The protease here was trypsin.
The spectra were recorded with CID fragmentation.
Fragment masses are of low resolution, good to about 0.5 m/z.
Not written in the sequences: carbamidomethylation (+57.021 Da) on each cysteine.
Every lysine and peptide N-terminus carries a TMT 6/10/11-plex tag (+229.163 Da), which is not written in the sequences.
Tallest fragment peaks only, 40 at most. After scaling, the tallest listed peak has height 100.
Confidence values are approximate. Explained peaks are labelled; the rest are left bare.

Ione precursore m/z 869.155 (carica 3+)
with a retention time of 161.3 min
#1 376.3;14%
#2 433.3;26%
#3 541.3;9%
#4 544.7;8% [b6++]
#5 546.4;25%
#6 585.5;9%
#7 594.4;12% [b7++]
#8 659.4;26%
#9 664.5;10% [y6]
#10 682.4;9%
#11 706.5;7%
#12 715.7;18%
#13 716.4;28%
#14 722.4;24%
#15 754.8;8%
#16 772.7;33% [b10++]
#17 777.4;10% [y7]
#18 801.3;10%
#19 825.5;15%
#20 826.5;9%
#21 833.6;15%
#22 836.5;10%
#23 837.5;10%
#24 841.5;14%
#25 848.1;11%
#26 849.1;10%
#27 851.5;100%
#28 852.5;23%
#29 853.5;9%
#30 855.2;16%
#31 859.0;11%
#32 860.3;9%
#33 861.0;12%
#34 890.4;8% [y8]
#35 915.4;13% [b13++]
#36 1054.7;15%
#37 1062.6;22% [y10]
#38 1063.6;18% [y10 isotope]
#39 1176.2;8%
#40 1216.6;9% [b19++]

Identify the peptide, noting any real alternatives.
KVETATVENIGDLLSSSIDR - very strong, 99%

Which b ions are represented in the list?
b6, b7, b10, b13 and b19.

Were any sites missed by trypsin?
Total missed: 1 (after K1).

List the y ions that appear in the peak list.
y6, y7, y8 and y10.